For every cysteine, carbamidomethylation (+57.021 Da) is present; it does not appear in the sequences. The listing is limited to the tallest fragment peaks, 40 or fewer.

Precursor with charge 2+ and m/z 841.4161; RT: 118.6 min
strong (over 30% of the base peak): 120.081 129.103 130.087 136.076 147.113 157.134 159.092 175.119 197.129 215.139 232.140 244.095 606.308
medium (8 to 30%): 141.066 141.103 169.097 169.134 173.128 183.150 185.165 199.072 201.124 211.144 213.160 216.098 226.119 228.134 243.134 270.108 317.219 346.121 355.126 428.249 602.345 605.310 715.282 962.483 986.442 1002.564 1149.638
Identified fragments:
120.081 → immonium F
159.092 → immonium W
175.119 → y1
216.098 → a2
232.140 → y2
244.095 → b2
602.345 → y5
1002.564 → y9
1149.638 → y10
Putative peptide: ENMGTFSTVLWAIGR 0.90
Modified residues: none
Chemical formula: C75H116N20O22S
Intensity explained: 30%
Bond coverage: 6 of 14
Protein's organism: Felis catus
Measured neutral mass: 1680.818 Da
Residues whose order the peaks leave open: E1-N2, M3-T5, S7-L10, W11-I13

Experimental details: Sample: Felis catus. Recorded for this sample: material: brain tissue; health: healthy. Cleavage enzyme: trypsin. Tandem mass spectra were obtained on Q Exactive HF by means of HCD fragmentation.